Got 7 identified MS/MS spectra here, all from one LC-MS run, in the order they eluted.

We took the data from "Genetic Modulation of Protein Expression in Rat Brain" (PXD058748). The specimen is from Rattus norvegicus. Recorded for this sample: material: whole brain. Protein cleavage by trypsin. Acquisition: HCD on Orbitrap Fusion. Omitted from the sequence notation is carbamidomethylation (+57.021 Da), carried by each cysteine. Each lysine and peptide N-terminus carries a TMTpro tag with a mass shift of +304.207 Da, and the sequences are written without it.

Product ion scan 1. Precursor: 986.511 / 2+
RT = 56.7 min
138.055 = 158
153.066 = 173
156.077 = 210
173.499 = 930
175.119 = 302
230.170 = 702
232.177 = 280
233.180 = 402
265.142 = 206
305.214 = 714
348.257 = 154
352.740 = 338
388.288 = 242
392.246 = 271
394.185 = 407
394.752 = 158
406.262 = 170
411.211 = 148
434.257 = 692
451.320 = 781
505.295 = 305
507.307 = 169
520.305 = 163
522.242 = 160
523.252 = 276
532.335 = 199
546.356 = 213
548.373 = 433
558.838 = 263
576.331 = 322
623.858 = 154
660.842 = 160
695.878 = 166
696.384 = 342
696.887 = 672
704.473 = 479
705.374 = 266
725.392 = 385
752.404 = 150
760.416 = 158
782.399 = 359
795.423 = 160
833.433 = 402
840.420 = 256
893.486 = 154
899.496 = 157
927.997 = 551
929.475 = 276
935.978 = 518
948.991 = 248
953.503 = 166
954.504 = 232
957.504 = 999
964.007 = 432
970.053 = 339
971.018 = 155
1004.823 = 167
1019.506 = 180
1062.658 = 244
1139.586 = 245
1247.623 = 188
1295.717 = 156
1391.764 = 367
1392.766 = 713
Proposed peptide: EAAEQWLDNCK - very strong
Explained intensity: 25%
Neutral mass: 1971.007 Da
Residues the ladder does not order: N9-C10
Identified fragments:
138.055 = 158 <n/a>
153.066 = 173 <n/a>
156.077 = 210 <n/a>
173.499 = 930 <n/a>
175.119 = 302 <n/a>
230.170 = 702 <n/a>
232.177 = 280 <n/a>
233.180 = 402 <n/a>
265.142 = 206 <n/a>
305.214 = 714 <tag ion>
348.257 = 154 <n/a>
352.740 = 338 <n/a>
388.288 = 242 <n/a>
392.246 = 271 <n/a>
394.185 = 407 <n/a>
394.752 = 158 <n/a>
406.262 = 170 <a1+>
411.211 = 148 <n/a>
434.257 = 692 <b1+>
451.320 = 781 <y1+>
505.295 = 305 <b2+>
507.307 = 169 <n/a>
520.305 = 163 <n/a>
522.242 = 160 <n/a>
523.252 = 276 <n/a>
532.335 = 199 <n/a>
546.356 = 213 <n/a>
548.373 = 433 <n/a>
558.838 = 263 <n/a>
576.331 = 322 <b3+>
623.858 = 154 <n/a>
660.842 = 160 <n/a>
695.878 = 166 <n/a>
696.384 = 342 <n/a>
696.887 = 672 <n/a>
704.473 = 479 <n/a>
705.374 = 266 <b4+>
725.392 = 385 <y3+>
752.404 = 150 <n/a>
760.416 = 158 <n/a>
782.399 = 359 <n/a>
795.423 = 160 <n/a>
833.433 = 402 <b5+>
840.420 = 256 <y4+>
893.486 = 154 <n/a>
899.496 = 157 <n/a>
927.997 = 551 <n/a>
929.475 = 276 <n/a>
935.978 = 518 <n/a>
948.991 = 248 <n/a>
953.503 = 166 <y5+>
954.504 = 232 <n/a>
957.504 = 999 <n/a>
964.007 = 432 <n/a>
970.053 = 339 <n/a>
971.018 = 155 <n/a>
1004.823 = 167 <n/a>
1019.506 = 180 <b6+>
1062.658 = 244 <n/a>
1139.586 = 245 <y6+>
1247.623 = 188 <b8+>
1295.717 = 156 <n/a>
1391.764 = 367 <n/a>
1392.766 = 713 <n/a>

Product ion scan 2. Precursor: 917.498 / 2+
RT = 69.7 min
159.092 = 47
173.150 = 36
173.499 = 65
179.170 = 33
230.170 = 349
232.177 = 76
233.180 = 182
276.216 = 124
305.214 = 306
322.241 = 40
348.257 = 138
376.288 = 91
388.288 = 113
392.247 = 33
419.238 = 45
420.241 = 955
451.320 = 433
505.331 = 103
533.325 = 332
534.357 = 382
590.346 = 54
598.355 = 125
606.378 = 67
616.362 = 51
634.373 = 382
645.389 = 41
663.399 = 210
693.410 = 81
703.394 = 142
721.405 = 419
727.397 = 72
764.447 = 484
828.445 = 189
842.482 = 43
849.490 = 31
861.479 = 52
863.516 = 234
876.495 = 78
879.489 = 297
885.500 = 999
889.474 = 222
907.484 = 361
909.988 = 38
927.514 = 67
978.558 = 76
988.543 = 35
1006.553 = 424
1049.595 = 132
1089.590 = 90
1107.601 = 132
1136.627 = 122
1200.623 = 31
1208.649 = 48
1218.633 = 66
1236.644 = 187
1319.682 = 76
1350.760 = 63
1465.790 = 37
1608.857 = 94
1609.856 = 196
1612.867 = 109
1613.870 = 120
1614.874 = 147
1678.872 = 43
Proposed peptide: DLTSWVTEM[+15.9949]K - very strong
Explained intensity: 78%
Neutral mass: 1832.981 Da
Residues the ladder does not order: none
Identified fragments:
159.092 = 47 <immonium W>
173.150 = 36 <n/a>
173.499 = 65 <n/a>
179.170 = 33 <n/a>
230.170 = 349 <n/a>
232.177 = 76 <n/a>
233.180 = 182 <n/a>
276.216 = 124 <n/a>
305.214 = 306 <tag ion>
322.241 = 40 <n/a>
348.257 = 138 <n/a>
376.288 = 91 <n/a>
388.288 = 113 <n/a>
392.247 = 33 <a1+>
419.238 = 45 <n/a>
420.241 = 955 <b1+>
451.320 = 433 <y1+>
505.331 = 103 <a2+>
533.325 = 332 <b2+>
534.357 = 382 <y2-CH4SO+>
590.346 = 54 <n/a>
598.355 = 125 <y2+>
606.378 = 67 <a3+>
616.362 = 51 <b3-H2O+>
634.373 = 382 <b3+>
645.389 = 41 <n/a>
663.399 = 210 <y3-CH4SO+>
693.410 = 81 <a4+>
703.394 = 142 <b4-H2O+>
721.405 = 419 <b4+>
727.397 = 72 <y3+>
764.447 = 484 <y4-CH4SO+>
828.445 = 189 <y4+>
842.482 = 43 <n/a>
849.490 = 31 <n/a>
861.479 = 52 <n/a>
863.516 = 234 <y5-CH4SO+>
876.495 = 78 <n/a>
879.489 = 297 <a5+>
885.500 = 999 <precursor-CH4SO++>
889.474 = 222 <b5-H2O+>
907.484 = 361 <b5+>
909.988 = 38 <n/a>
927.514 = 67 <y5+>
978.558 = 76 <a6+>
988.543 = 35 <b6-H2O+>
1006.553 = 424 <b6+>
1049.595 = 132 <y6-CH4SO+>
1089.590 = 90 <b7-H2O+>
1107.601 = 132 <b7+>
1136.627 = 122 <y7-CH4SO+>
1200.623 = 31 <y7+>
1208.649 = 48 <a8+>
1218.633 = 66 <b8-H2O+>
1236.644 = 187 <b8+>
1319.682 = 76 <b9-CH4SO+>
1350.760 = 63 <y9-CH4SO+>
1465.790 = 37 <n/a>
1608.857 = 94 <n/a>
1609.856 = 196 <n/a>
1612.867 = 109 <n/a>
1613.870 = 120 <n/a>
1614.874 = 147 <n/a>
1678.872 = 43 <n/a>

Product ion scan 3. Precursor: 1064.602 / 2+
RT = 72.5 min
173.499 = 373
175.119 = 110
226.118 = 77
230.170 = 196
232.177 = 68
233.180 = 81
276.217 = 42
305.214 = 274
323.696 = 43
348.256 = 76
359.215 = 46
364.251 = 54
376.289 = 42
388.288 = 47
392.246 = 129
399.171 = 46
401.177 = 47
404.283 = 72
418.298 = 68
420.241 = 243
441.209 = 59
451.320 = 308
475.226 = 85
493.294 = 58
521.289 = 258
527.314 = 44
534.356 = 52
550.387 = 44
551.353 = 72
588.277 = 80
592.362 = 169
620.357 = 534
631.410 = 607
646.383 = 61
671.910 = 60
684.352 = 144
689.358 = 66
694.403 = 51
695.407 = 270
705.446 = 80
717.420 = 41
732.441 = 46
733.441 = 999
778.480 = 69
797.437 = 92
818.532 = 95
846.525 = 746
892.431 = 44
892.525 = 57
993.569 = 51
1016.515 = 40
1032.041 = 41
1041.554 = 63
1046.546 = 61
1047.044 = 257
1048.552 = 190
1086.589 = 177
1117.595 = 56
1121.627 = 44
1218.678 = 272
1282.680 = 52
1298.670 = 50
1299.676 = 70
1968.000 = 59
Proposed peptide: DTVLLPQTNFPM[+15.9949]K - very strong
Explained intensity: 63%
Neutral mass: 2127.189 Da
Residues the ladder does not order: P6-F10, P11-M12
Identified fragments:
173.499 = 373 <n/a>
175.119 = 110 <n/a>
226.118 = 77 <int(PQ)>
230.170 = 196 <n/a>
232.177 = 68 <n/a>
233.180 = 81 <n/a>
276.217 = 42 <n/a>
305.214 = 274 <tag ion>
323.696 = 43 <n/a>
348.256 = 76 <n/a>
359.215 = 46 <n/a>
364.251 = 54 <n/a>
376.289 = 42 <n/a>
388.288 = 47 <n/a>
392.246 = 129 <a1+>
399.171 = 46 <n/a>
401.177 = 47 <n/a>
404.283 = 72 <n/a>
418.298 = 68 <n/a>
420.241 = 243 <b1+>
441.209 = 59 <int(PQTN)>
451.320 = 308 <y1+>
475.226 = 85 <n/a>
493.294 = 58 <a2+>
521.289 = 258 <b2+>
527.314 = 44 <n/a>
534.356 = 52 <y2-CH4SO+>
550.387 = 44 <n/a>
551.353 = 72 <n/a>
588.277 = 80 <int(PQTNF)>
592.362 = 169 <a3+>
620.357 = 534 <b3+>
631.410 = 607 <y3-CH4SO+>
646.383 = 61 <n/a>
671.910 = 60 <n/a>
684.352 = 144 <n/a>
689.358 = 66 <n/a>
694.403 = 51 <n/a>
695.407 = 270 <y3+>
705.446 = 80 <a4+>
717.420 = 41 <n/a>
732.441 = 46 <n/a>
733.441 = 999 <b4+>
778.480 = 69 <y4-CH4SO+>
797.437 = 92 <n/a>
818.532 = 95 <a5+>
846.525 = 746 <b5+>
892.431 = 44 <n/a>
892.525 = 57 <y5-CH4SO+>
993.569 = 51 <y6-CH4SO+>
1016.515 = 40 <n/a>
1032.041 = 41 <n/a>
1041.554 = 63 <n/a>
1046.546 = 61 <n/a>
1047.044 = 257 <n/a>
1048.552 = 190 <n/a>
1086.589 = 177 <n/a>
1117.595 = 56 <n/a>
1121.627 = 44 <y7-CH4SO+>
1218.678 = 272 <y8-CH4SO+>
1282.680 = 52 <y8+>
1298.670 = 50 <n/a>
1299.676 = 70 <n/a>
1968.000 = 59 <n/a>

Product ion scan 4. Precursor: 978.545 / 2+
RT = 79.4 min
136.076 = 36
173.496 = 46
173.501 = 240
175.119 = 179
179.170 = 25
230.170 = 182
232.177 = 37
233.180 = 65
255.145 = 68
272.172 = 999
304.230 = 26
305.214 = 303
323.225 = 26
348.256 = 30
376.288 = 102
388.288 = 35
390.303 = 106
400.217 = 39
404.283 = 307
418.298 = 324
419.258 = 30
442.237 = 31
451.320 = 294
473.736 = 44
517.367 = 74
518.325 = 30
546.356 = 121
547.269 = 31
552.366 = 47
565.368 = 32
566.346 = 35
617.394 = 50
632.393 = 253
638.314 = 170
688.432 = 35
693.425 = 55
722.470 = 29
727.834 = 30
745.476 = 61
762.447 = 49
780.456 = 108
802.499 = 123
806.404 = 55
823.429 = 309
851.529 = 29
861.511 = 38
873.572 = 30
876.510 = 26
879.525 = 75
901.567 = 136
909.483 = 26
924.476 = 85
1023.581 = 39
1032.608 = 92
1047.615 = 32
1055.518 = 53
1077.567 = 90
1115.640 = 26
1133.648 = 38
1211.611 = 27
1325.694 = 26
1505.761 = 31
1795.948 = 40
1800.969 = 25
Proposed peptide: VIDLGVMTPCDK - very strong
Explained intensity: 39%
Source protein: Methionine synthase (Mtr, Q9Z2Q4)
Neutral mass: 1955.075 Da
Residues the ladder does not order: P9-C10
Identified fragments:
136.076 = 36 <n/a>
173.496 = 46 <n/a>
173.501 = 240 <n/a>
175.119 = 179 <n/a>
179.170 = 25 <n/a>
230.170 = 182 <n/a>
232.177 = 37 <n/a>
233.180 = 65 <n/a>
255.145 = 68 <n/a>
272.172 = 999 <n/a>
304.230 = 26 <n/a>
305.214 = 303 <tag ion>
323.225 = 26 <n/a>
348.256 = 30 <n/a>
376.288 = 102 <a1+>
388.288 = 35 <n/a>
390.303 = 106 <n/a>
400.217 = 39 <n/a>
404.283 = 307 <b1+>
418.298 = 324 <n/a>
419.258 = 30 <n/a>
442.237 = 31 <n/a>
451.320 = 294 <y1+>
473.736 = 44 <n/a>
517.367 = 74 <b2+>
518.325 = 30 <n/a>
546.356 = 121 <n/a>
547.269 = 31 <n/a>
552.366 = 47 <n/a>
565.368 = 32 <n/a>
566.346 = 35 <y2+>
617.394 = 50 <n/a>
632.393 = 253 <b3+>
638.314 = 170 <n/a>
688.432 = 35 <n/a>
693.425 = 55 <n/a>
722.470 = 29 <n/a>
727.834 = 30 <n/a>
745.476 = 61 <b4+>
762.447 = 49 <n/a>
780.456 = 108 <n/a>
802.499 = 123 <b5+>
806.404 = 55 <y4-NH3+>
823.429 = 309 <y4+>
851.529 = 29 <n/a>
861.511 = 38 <n/a>
873.572 = 30 <a6+>
876.510 = 26 <n/a>
879.525 = 75 <n/a>
901.567 = 136 <b6+>
909.483 = 26 <n/a>
924.476 = 85 <y5+>
1023.581 = 39 <n/a>
1032.608 = 92 <b7+>
1047.615 = 32 <n/a>
1055.518 = 53 <y6+>
1077.567 = 90 <n/a>
1115.640 = 26 <b8-H2O+>
1133.648 = 38 <b8+>
1211.611 = 27 <y8+>
1325.694 = 26 <n/a>
1505.761 = 31 <b11+>
1795.948 = 40 <n/a>
1800.969 = 25 <n/a>
Likely co-fragmented peptide: IQFSVPAPPSQLDPR, charge 2, m/z 978.55; its peaks: y1+ 175.119, y2+ 272.172, b2+ 546.356, b3+ 693.425, b4+ 780.456, b5+ 879.525, y8+ 909.483, b7+ 1047.615, y10+ 1077.567

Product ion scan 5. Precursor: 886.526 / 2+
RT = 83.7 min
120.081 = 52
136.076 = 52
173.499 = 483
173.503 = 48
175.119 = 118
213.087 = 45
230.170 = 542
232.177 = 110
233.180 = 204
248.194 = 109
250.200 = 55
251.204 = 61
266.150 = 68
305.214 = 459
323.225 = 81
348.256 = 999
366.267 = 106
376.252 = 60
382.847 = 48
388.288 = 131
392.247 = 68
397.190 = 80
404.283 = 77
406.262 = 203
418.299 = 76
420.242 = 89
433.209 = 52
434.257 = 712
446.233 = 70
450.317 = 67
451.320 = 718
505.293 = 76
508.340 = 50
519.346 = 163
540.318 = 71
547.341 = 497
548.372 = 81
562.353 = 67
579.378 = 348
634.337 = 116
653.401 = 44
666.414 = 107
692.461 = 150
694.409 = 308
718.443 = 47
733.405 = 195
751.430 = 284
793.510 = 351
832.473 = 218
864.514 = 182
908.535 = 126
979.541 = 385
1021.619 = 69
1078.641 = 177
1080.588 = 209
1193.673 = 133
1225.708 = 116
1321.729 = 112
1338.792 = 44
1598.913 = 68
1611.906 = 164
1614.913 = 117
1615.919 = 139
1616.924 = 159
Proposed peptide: ELFGLDTLQK - very strong
Explained intensity: 53%
Neutral mass: 1771.037 Da
Residues the ladder does not order: none
Identified fragments:
120.081 = 52 <immonium F>
136.076 = 52 <n/a>
173.499 = 483 <n/a>
173.503 = 48 <n/a>
175.119 = 118 <n/a>
213.087 = 45 <n/a>
230.170 = 542 <n/a>
232.177 = 110 <n/a>
233.180 = 204 <n/a>
248.194 = 109 <n/a>
250.200 = 55 <n/a>
251.204 = 61 <n/a>
266.150 = 68 <n/a>
305.214 = 459 <tag ion>
323.225 = 81 <n/a>
348.256 = 999 <n/a>
366.267 = 106 <n/a>
376.252 = 60 <n/a>
382.847 = 48 <n/a>
388.288 = 131 <n/a>
392.247 = 68 <n/a>
397.190 = 80 <n/a>
404.283 = 77 <n/a>
406.262 = 203 <a1+>
418.299 = 76 <n/a>
420.242 = 89 <n/a>
433.209 = 52 <int(FGLD)>
434.257 = 712 <b1+>
446.233 = 70 <n/a>
450.317 = 67 <n/a>
451.320 = 718 <y1+>
505.293 = 76 <n/a>
508.340 = 50 <n/a>
519.346 = 163 <a2+>
540.318 = 71 <n/a>
547.341 = 497 <b2+>
548.372 = 81 <n/a>
562.353 = 67 <y2-NH3+>
579.378 = 348 <y2+>
634.337 = 116 <n/a>
653.401 = 44 <n/a>
666.414 = 107 <a3+>
692.461 = 150 <y3+>
694.409 = 308 <b3+>
718.443 = 47 <n/a>
733.405 = 195 <n/a>
751.430 = 284 <b4+>
793.510 = 351 <y4+>
832.473 = 218 <n/a>
864.514 = 182 <b5+>
908.535 = 126 <y5+>
979.541 = 385 <b6+>
1021.619 = 69 <y6+>
1078.641 = 177 <y7+>
1080.588 = 209 <b7+>
1193.673 = 133 <b8+>
1225.708 = 116 <y8+>
1321.729 = 112 <b9+>
1338.792 = 44 <y9+>
1598.913 = 68 <n/a>
1611.906 = 164 <n/a>
1614.913 = 117 <n/a>
1615.919 = 139 <n/a>
1616.924 = 159 <n/a>

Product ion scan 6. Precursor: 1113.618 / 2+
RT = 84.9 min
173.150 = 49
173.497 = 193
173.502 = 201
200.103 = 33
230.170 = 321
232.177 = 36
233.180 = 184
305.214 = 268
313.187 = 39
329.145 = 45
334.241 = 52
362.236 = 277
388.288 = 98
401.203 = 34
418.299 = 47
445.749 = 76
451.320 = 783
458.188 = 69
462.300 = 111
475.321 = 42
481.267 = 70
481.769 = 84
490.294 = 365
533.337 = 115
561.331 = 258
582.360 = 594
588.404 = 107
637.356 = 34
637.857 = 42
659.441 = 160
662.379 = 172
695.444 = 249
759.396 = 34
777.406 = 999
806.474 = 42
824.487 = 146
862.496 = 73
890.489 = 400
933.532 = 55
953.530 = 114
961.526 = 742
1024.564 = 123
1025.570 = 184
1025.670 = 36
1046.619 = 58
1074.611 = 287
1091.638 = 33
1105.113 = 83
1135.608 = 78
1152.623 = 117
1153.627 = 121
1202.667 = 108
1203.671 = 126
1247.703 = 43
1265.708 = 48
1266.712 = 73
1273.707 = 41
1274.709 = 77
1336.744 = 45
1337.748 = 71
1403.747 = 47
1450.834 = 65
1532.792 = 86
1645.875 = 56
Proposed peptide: GQATDIAIQAEEIMK - very strong
Explained intensity: 76%
Source protein: ATP-dependent Clp protease proteolytic subunit (Clpp, A6KQT9)
Neutral mass: 2225.221 Da
Residues the ladder does not order: none
Identified fragments:
173.150 = 49 <n/a>
173.497 = 193 <n/a>
173.502 = 201 <n/a>
200.103 = 33 <int(QA)>
230.170 = 321 <n/a>
232.177 = 36 <n/a>
233.180 = 184 <n/a>
305.214 = 268 <tag ion>
313.187 = 39 <int(AIQ)>
329.145 = 45 <int(QAE)>
334.241 = 52 <a1+>
362.236 = 277 <b1+>
388.288 = 98 <n/a>
401.203 = 34 <int(ATDI)>
418.299 = 47 <n/a>
445.749 = 76 <n/a>
451.320 = 783 <y1+>
458.188 = 69 <int(QAEE)>
462.300 = 111 <a2+>
475.321 = 42 <n/a>
481.267 = 70 <n/a>
481.769 = 84 <n/a>
490.294 = 365 <b2+>
533.337 = 115 <a3+>
561.331 = 258 <b3+>
582.360 = 594 <y2+>
588.404 = 107 <n/a>
637.356 = 34 <n/a>
637.857 = 42 <n/a>
659.441 = 160 <n/a>
662.379 = 172 <b4+>
695.444 = 249 <y3+>
759.396 = 34 <b5-H2O+>
777.406 = 999 <b5+>
806.474 = 42 <y4-H2O+>
824.487 = 146 <y4+>
862.496 = 73 <a6+>
890.489 = 400 <b6+>
933.532 = 55 <a7+>
953.530 = 114 <y5+>
961.526 = 742 <b7+>
1024.564 = 123 <y6+>
1025.570 = 184 <n/a>
1025.670 = 36 <n/a>
1046.619 = 58 <a8+>
1074.611 = 287 <b8+>
1091.638 = 33 <n/a>
1105.113 = 83 <precursor-NH3++>
1135.608 = 78 <y7-NH3+>
1152.623 = 117 <y7+>
1153.627 = 121 <y7+ 13C>
1202.667 = 108 <b9+>
1203.671 = 126 <b9+ 13C>
1247.703 = 43 <y8-H2O+>
1265.708 = 48 <y8+>
1266.712 = 73 <y8+ 13C>
1273.707 = 41 <b10+>
1274.709 = 77 <n/a>
1336.744 = 45 <y9+>
1337.748 = 71 <y9+ 13C>
1403.747 = 47 <n/a>
1450.834 = 65 <n/a>
1532.792 = 86 <n/a>
1645.875 = 56 <n/a>

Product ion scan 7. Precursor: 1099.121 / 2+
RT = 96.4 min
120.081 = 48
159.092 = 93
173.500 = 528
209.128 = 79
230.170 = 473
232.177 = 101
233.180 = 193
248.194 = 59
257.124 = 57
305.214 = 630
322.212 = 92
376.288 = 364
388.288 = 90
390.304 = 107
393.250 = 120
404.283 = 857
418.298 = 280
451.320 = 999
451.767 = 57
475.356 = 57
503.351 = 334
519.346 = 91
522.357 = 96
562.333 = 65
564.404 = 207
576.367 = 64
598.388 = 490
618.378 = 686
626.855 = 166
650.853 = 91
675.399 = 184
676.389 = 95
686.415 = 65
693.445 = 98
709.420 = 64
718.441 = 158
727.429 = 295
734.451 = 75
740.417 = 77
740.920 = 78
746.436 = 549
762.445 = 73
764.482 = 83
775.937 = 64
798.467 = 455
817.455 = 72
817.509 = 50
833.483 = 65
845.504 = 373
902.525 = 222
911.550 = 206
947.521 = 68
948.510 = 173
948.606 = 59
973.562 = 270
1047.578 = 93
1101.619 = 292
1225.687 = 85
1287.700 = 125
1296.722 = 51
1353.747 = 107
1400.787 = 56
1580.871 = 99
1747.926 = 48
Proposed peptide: LTGWADVSDALAELK - very strong
Explained intensity: 26%
Source protein: Solute carrier family 2, facilitated glucose transporter member 4 (Slc2a4, P19357)
Neutral mass: 2196.227 Da
Residues the ladder does not order: S8-D9, A10-L11
Identified fragments:
120.081 = 48 <n/a>
159.092 = 93 <immonium W>
173.500 = 528 <n/a>
209.128 = 79 <n/a>
230.170 = 473 <n/a>
232.177 = 101 <n/a>
233.180 = 193 <n/a>
248.194 = 59 <n/a>
257.124 = 57 <n/a>
305.214 = 630 <tag ion>
322.212 = 92 <n/a>
376.288 = 364 <n/a>
388.288 = 90 <n/a>
390.304 = 107 <a1+>
393.250 = 120 <n/a>
404.283 = 857 <n/a>
418.298 = 280 <b1+>
451.320 = 999 <y1+>
451.767 = 57 <n/a>
475.356 = 57 <n/a>
503.351 = 334 <n/a>
519.346 = 91 <b2+>
522.357 = 96 <n/a>
562.333 = 65 <n/a>
564.404 = 207 <y2+>
576.367 = 64 <b3+>
598.388 = 490 <n/a>
618.378 = 686 <n/a>
626.855 = 166 <n/a>
650.853 = 91 <n/a>
675.399 = 184 <n/a>
676.389 = 95 <n/a>
686.415 = 65 <n/a>
693.445 = 98 <y3+>
709.420 = 64 <n/a>
718.441 = 158 <n/a>
727.429 = 295 <n/a>
734.451 = 75 <a4+>
740.417 = 77 <n/a>
740.920 = 78 <n/a>
746.436 = 549 <n/a>
762.445 = 73 <b4+>
764.482 = 83 <y4+>
775.937 = 64 <n/a>
798.467 = 455 <n/a>
817.455 = 72 <n/a>
817.509 = 50 <n/a>
833.483 = 65 <b5+>
845.504 = 373 <n/a>
902.525 = 222 <n/a>
911.550 = 206 <n/a>
947.521 = 68 <n/a>
948.510 = 173 <b6+>
948.606 = 59 <y6+>
973.562 = 270 <n/a>
1047.578 = 93 <b7+>
1101.619 = 292 <n/a>
1225.687 = 85 <n/a>
1287.700 = 125 <n/a>
1296.722 = 51 <n/a>
1353.747 = 107 <n/a>
1400.787 = 56 <n/a>
1580.871 = 99 <n/a>
1747.926 = 48 <n/a>